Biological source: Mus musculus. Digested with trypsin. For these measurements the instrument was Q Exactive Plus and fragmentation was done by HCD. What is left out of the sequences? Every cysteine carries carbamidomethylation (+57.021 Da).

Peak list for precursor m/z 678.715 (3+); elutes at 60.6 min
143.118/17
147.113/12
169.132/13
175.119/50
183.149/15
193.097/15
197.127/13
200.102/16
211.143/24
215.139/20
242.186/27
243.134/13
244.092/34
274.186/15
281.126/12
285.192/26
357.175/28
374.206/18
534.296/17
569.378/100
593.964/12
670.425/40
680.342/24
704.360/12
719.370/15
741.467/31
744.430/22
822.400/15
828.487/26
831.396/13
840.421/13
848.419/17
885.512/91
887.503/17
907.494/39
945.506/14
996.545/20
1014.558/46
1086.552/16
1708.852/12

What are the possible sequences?
IKEYPLYIEGSATPVVVR (almost certain)

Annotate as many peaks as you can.
y5 569.378 | y9 885.512 | y1 175.119 | y10 1014.558 | y6 670.425 | b7 907.494 | y7 741.467 | int(SATP) 357.175 | b2 242.186 | y5^2 285.192 | y8 828.487 | int(PL) 211.143 | b6 744.430 | y10-H2O 996.545 | int(IE-CO) 215.139 | int(YPL) 374.206 | b4 534.296 | int(PL-CO) 183.149 | y2 274.186 | int(PV) 197.127 | int(PV-CO) 169.132 | int(IE) 243.134

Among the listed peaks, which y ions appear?
y1, y2, y5, y6, y7, y8, y9 and y10.

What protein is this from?
FERM domain-containing protein 4A (Frmd4a, Q8BIE6), residues 816 to 833.